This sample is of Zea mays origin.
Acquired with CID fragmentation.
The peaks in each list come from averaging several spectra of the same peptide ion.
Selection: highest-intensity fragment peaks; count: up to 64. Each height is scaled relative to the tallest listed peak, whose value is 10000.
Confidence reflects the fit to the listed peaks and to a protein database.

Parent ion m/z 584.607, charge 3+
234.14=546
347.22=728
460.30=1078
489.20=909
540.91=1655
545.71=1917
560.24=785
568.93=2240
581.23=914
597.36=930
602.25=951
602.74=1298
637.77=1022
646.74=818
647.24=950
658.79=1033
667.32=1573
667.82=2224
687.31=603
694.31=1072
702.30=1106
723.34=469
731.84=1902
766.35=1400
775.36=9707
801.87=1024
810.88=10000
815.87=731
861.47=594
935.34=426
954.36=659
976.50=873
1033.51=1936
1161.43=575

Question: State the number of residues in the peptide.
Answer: Peptide length = 15 residues.

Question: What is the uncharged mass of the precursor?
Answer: 1750.799 Da, the result of (m/z minus 1.00728) times 3.

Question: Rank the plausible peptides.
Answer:
  MASEYHGDTYHLISK, probability 99%

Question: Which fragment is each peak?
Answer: 234.14 (y2), 347.22 (y3), 460.30 (y4), 597.36 (y5), 861.47 (y7), 976.50 (y8), 1033.51 (y9), 667.32 (y11^2), 731.84 (y12^2), 775.36 (y13^2), 810.88 (y14^2), 540.91 (y14^3), 646.74 (b11^2), 766.35 (y13-H2O^2), 801.87 (y14-H2O^2), 647.24 (b11^2 13C), 667.82 (y11^2 13C)